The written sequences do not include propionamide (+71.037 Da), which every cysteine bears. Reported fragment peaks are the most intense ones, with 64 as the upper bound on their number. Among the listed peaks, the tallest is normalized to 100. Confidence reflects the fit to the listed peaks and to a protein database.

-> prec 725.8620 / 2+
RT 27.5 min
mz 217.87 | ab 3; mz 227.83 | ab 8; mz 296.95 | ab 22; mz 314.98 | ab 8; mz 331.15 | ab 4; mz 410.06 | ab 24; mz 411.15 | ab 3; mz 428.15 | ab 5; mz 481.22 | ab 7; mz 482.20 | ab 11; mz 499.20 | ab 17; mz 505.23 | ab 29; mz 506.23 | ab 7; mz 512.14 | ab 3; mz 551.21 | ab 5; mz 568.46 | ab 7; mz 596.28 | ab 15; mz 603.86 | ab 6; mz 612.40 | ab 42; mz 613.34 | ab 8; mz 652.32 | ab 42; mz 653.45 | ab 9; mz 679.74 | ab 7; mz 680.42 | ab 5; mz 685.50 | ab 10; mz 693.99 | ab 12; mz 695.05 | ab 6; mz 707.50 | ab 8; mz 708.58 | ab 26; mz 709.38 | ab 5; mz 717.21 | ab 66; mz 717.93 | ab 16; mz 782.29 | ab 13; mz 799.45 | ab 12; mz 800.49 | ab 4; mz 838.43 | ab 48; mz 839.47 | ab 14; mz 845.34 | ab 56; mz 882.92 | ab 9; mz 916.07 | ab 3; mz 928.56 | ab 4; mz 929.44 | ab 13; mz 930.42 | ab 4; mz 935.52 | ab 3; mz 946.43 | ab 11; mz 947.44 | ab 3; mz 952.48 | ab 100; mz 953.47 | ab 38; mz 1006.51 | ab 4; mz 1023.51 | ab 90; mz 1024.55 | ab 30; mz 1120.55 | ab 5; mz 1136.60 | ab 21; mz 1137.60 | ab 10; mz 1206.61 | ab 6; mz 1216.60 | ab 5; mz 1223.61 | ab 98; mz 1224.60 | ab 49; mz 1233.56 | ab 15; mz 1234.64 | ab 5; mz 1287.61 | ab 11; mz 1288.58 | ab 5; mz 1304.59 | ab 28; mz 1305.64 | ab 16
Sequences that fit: none found
Observed mass: 1449.709 Da

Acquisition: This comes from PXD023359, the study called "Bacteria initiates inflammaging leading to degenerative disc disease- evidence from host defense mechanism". Origin (species): Homo sapiens. Recorded for this sample: clinical group: normal disc. Enzymatic digestion was performed using trypsin. Which instrument and fragmentation? LTQ Orbitrap Velos and CID. Fragments were measured at unit resolution, so match them within 0.5 m/z.